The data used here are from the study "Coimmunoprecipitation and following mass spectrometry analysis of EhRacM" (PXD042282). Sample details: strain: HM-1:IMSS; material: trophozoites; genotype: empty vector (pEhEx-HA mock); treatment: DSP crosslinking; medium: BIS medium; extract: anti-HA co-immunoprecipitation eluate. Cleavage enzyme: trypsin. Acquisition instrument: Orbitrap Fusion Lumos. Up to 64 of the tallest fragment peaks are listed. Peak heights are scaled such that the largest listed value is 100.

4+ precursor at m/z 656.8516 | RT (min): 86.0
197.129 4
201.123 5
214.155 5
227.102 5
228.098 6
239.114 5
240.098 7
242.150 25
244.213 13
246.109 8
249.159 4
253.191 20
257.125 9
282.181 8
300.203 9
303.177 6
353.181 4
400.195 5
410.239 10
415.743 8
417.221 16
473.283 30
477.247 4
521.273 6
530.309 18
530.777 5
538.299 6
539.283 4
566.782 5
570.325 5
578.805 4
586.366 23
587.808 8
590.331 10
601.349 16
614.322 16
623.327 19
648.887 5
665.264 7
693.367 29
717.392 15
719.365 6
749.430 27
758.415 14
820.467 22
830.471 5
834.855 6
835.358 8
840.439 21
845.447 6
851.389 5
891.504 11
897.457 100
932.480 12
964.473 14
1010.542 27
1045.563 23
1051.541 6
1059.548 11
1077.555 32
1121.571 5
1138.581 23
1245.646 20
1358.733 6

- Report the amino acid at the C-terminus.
  That is arginine (R).

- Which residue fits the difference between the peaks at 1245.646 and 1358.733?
  The two peaks differ by 113.087; this matches leucine or isoleucine (L/I), residue mass 113.084.

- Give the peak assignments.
  303.177  y2
417.221  y3
530.309  y4
693.367  y5
840.439  y6
897.457  y7
1010.542  y8
246.109  b3
851.389  b8
964.473  b9
1077.555  b10
539.283  b10++
587.808  b11++
1245.646  b12
623.327  b12++
1358.733  b13
400.195  y3-NH3
1121.571  y9-NH3
228.098  b3-H2O
1059.548  b10-H2O
578.805  b11-H2O++
614.322  b12-H2O++
227.102  EP internal
257.125  QQ internal
282.181  LPA internal
410.239  PALQ internal
477.247  LEPH internal
538.299  PALQQ internal
590.331  PHEIL internal

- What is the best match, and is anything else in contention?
  SGTLEPHEILPALQQLGFYINQR
Est. probability: 99%
Probable second peptide in the scan: IQISQFISC(cam)AAYLGQIR (3+), giving b2 242.150, y4 473.283, b5 570.325, y5 586.366, b6 717.392, y6 749.430, y7 820.467, b7 830.471, y8 891.504, y9 1051.541